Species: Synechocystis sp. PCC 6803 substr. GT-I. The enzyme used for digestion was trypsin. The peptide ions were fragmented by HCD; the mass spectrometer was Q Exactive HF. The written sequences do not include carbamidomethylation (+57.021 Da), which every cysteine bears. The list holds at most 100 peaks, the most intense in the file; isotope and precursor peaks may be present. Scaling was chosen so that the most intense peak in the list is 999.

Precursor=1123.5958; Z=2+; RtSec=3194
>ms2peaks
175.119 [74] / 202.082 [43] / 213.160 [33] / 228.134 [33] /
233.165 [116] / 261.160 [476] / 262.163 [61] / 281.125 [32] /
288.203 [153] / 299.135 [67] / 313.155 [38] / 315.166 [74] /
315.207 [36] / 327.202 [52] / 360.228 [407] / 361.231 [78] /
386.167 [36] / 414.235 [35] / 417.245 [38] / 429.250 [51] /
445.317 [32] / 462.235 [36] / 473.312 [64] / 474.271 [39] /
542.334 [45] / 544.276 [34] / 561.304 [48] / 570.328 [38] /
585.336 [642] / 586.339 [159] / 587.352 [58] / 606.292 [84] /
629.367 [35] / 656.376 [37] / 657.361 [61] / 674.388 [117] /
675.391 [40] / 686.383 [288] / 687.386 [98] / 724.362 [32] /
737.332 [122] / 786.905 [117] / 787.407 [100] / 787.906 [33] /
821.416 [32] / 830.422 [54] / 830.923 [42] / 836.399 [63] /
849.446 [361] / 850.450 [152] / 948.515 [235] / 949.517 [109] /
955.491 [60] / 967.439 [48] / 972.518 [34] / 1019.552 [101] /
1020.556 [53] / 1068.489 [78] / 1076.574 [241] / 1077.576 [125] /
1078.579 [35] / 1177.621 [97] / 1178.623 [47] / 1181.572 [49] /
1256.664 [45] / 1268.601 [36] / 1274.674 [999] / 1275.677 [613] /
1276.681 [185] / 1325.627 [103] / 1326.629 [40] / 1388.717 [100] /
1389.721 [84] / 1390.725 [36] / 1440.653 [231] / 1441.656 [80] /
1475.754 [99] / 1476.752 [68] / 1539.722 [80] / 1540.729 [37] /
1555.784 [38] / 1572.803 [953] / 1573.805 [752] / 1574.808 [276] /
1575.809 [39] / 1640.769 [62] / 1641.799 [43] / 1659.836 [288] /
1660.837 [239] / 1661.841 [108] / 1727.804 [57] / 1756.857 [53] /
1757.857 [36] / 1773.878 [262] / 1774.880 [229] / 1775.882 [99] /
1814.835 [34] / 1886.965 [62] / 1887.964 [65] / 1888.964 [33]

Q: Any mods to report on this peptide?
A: No, none to report.

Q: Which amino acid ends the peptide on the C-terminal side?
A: Arginine, R.

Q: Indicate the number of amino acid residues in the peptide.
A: 21 residues long.

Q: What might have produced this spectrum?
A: LFVLNSPSNPTGAVYTPAEIR, 99%

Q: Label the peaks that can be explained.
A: y1 = 175.119, y2 = 288.203, y3 = 417.245, y5 = 585.336, y6 = 686.383, y7 = 849.446, y8 = 948.515, y9 = 1019.552, y10 = 1076.574, y11 = 1177.621, y12 = 1274.674, y13 = 1388.717, y14 = 1475.754, y15 = 1572.803, y15++ = 786.905, y16 = 1659.836, y16++ = 830.422, y17 = 1773.878, y18 = 1886.965, b2 = 261.160, b3 = 360.228, b4 = 473.312, b5 = 587.352, b6 = 674.388, b9 = 972.518, y12-H2O = 1256.664, y15-NH3 = 1555.784, y16-H2O++ = 821.416, y17-NH3 = 1756.857, b5-NH3 = 570.328, b6-H2O = 656.376, b6-NH3 = 657.361, b9-NH3 = 955.491, a2 = 233.165, a4 = 445.317, internal NS = 202.082, internal VL = 213.160, internal LN = 228.134, internal NSP-H2O = 281.125, internal NSP = 299.135, internal LNS = 315.166, internal VLN = 327.202, internal NSPS = 386.167, internal VLNS = 414.235, internal FVLN = 474.271, b2 isotope = 262.163, b3 isotope = 361.231, y5 isotope = 586.339, b6 isotope = 675.391, y6 isotope = 687.386, y15++ isotope = 787.407, y15++ 2nd isotope = 787.906, y16++ isotope = 830.923, y7 isotope = 850.450, y8 isotope = 949.517, y9 isotope = 1020.556, y10 isotope = 1077.576, y10 2nd isotope = 1078.579, y11 isotope = 1178.623, y12 isotope = 1275.677, y12 2nd isotope = 1276.681, y13 isotope = 1389.721, y13 2nd isotope = 1390.725, y14 isotope = 1476.752, y15 isotope = 1573.805, y15 2nd isotope = 1574.808, y15 3rd isotope = 1575.809, y16 isotope = 1660.837, y16 2nd isotope = 1661.841, y17-NH3 isotope = 1757.857, y17 isotope = 1774.880, y17 2nd isotope = 1775.882, y18 isotope = 1887.964, y18 2nd isotope = 1888.964
Probable co-eluting peptide: GTDCSSTVDGSLTMVMGGDMVK, charge 2, m/z 1124.48; its peaks: y6 = 606.292, y7 = 737.332, y8 = 836.399, y9 = 967.439, y10 = 1068.489, y11 = 1181.572, y12 = 1268.601, y13 = 1325.627, y14 = 1440.653, y15 = 1539.722, y16 = 1640.769, y17 = 1727.804, y18 = 1814.835